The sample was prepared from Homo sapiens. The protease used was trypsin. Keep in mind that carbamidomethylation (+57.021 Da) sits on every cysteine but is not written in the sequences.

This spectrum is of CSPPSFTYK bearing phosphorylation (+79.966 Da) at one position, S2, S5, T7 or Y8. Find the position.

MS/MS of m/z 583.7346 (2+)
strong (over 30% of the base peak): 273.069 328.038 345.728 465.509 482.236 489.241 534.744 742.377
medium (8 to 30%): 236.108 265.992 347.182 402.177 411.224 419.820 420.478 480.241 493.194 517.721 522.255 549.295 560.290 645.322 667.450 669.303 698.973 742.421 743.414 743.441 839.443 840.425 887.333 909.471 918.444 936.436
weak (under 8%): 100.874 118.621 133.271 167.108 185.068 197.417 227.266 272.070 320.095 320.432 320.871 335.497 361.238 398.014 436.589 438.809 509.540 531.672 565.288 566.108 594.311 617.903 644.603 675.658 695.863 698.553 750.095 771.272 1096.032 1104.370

What is seen for b(2) at 328.038, y(5) at 645.322 and y(6) at 742.377 fits S2 and does not fit S5. Supporting ion data: b(2) at 328.038, y(5) at 645.322 and y(6) at 742.377. Fit: S2, not T7. b(2) at 328.038, y(5) at 645.322 and y(6) at 742.377 can be explained by S2 but not by Y8. CS(+79.97)PPSFTYK, modified at S2.

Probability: 0.98
Explained peaks: 411.224 -> y(3); 645.322 -> y(5); 742.377 -> y(6); 839.443 -> y(7); 328.038 -> b(2); 534.744 -> parent-H3PO4 2+